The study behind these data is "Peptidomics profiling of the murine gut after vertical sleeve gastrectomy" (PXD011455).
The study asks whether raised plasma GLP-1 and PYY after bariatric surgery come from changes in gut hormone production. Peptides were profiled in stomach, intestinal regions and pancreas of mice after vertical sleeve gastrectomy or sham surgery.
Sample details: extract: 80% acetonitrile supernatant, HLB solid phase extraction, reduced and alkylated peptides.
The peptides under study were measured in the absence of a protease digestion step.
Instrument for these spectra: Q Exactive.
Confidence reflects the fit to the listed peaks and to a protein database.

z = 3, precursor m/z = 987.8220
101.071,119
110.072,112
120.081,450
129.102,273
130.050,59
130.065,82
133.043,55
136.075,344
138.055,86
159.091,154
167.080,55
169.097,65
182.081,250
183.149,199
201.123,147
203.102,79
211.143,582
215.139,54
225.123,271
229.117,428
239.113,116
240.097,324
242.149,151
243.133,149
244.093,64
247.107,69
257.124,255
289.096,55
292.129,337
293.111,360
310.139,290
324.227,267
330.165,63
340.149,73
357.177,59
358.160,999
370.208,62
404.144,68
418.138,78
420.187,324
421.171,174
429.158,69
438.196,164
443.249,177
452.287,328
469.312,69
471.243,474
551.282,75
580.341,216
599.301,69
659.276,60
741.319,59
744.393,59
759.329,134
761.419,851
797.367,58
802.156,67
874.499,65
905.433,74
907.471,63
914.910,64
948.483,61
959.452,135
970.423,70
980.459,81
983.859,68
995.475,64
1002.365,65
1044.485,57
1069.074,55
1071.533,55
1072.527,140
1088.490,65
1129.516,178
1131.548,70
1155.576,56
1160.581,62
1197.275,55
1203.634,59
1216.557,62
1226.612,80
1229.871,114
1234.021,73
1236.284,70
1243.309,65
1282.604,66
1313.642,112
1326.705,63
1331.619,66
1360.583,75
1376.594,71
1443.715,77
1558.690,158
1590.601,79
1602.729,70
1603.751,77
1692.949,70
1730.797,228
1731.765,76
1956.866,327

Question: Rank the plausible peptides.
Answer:
#1 (+42.01)-SLDIQC(+57.02)EQLSDARWTELLPLIQQY	fairly high, 90%

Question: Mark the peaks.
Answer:
182.081  y1
310.139  y2
438.196  y3
551.282  y4
761.419  y6
874.499  y7
130.050  b1
243.133  b2
358.160  b3
471.243  b4
599.301  b5
759.329  b6
1129.516  b9
1216.557  b10
1044.485  b17²⁺
292.129  y2-H2O
293.111  y2-NH3
420.187  y3-H2O
421.171  y3-NH3
744.393  y6-NH3
225.123  b2-H2O
340.149  b3-H2O
741.319  b6-H2O
914.910  b15-NH3²⁺
1956.866  b16-H2O
215.139  a2
330.165  a3
443.249  a4
183.149  LP-CO internal
201.123  LS internal
211.143  LP internal
229.117  LD internal
242.149  IQ internal
257.124  QQ internal
289.096  QC(+57.02) internal
324.227  LLP internal
357.177  DIQ internal
370.208  IQQ internal
418.138  QC(+57.02)E internal
452.287  PLIQ internal
580.341  PLIQQ internal
101.071  immonium Q
133.043  immonium C(cam)
136.075  immonium Y
159.091  immonium W

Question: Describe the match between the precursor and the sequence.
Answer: The theoretical value, m/z 987.8269, yields a relative error of -5.0 ppm.

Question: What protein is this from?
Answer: Ribonuclease inhibitor (Rnh1, Q91VI7), residues 2 to 25.

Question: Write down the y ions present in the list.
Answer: y1, y2, y3, y4, y6 and y7.